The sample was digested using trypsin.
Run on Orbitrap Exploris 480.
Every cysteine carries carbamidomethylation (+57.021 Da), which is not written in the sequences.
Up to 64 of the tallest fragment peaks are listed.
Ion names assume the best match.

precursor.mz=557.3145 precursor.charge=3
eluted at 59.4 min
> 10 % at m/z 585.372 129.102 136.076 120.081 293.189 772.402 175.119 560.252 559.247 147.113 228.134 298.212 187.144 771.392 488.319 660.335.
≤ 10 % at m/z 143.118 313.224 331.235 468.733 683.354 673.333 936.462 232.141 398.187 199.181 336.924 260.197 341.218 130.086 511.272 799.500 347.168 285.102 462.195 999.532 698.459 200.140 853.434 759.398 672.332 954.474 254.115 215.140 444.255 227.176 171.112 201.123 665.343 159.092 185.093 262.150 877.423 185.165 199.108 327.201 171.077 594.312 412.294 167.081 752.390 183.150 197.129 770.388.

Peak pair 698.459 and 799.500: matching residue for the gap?
Spacing 101.041 -> threonine (T), residue mass 101.048.

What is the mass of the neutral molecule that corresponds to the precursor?
From (m/z − 1.00728) × 3 we get 1668.922 Da.

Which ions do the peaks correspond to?
y1 +R 175.119, y4 +TVL 488.319, y5 +P 585.372, y5²⁺ 293.189, y6 +I 698.459, y7 +T 799.500, b2 +M[Oxidation]H 285.102, b3 +L 398.187, b4 +L 511.272, b6 +TA 683.354, b7 +S 770.388, y6-NH3²⁺ 341.218, b5-H2O 594.312, b6-H2O 665.343, b9-H2O 954.474

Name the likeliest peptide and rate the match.
1. M[Oxidation]HLLTASTTIPTVLR: very strong

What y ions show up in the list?
y1, y4, y5, y6 and y7.

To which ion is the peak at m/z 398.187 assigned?
The peak at m/z 398.187 comes from b3, that is, the first 3 residues (MHL), charge 1+.

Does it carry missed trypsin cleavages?
No, none.